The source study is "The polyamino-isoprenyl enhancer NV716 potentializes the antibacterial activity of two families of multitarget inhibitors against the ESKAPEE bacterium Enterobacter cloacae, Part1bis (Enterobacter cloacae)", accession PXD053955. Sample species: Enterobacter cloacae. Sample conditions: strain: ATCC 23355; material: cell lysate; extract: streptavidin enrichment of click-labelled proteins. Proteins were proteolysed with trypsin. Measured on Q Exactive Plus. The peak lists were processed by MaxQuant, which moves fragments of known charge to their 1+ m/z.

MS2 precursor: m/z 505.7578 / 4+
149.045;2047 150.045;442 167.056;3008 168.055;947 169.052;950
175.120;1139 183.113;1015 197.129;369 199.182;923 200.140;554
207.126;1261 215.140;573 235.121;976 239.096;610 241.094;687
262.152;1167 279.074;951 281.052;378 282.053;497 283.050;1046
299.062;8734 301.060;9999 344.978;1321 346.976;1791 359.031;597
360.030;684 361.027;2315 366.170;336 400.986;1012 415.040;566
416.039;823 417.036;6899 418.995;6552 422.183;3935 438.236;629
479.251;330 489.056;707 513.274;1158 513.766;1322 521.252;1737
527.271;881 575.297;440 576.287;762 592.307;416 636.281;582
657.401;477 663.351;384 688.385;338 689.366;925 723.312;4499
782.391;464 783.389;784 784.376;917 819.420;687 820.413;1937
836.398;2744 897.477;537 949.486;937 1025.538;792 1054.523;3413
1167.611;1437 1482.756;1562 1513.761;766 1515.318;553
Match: QVLDHLMPHLLSDVC(+57.02)SR, high
Mass error: -0.4 ppm | Share of listed intensity explained: 32% | Bond coverage: 9 of 16 | Stretches of unproven order: Q1-M7, P8-H9
Peak annotations: 175.12 is y1; 200.14 is a2; 262.15 is y2; 422.18 is y3; 438.24 is b4-18; 521.25 is y4; 527.27 is b9-18^2; 575.30 is b5-18; 576.29 is b5-17; 592.31 is y10^2; 636.28 is y5; 663.35 is int. PHLLSD; 688.39 is b6-18; 689.37 is b6-17; 723.31 is y6; 819.42 is b7-18; 820.41 is b7-17; 836.40 is y7; 949.49 is y8; 1054.52 is b9-17; 1167.61 is b10-17; 1482.76 is b13-17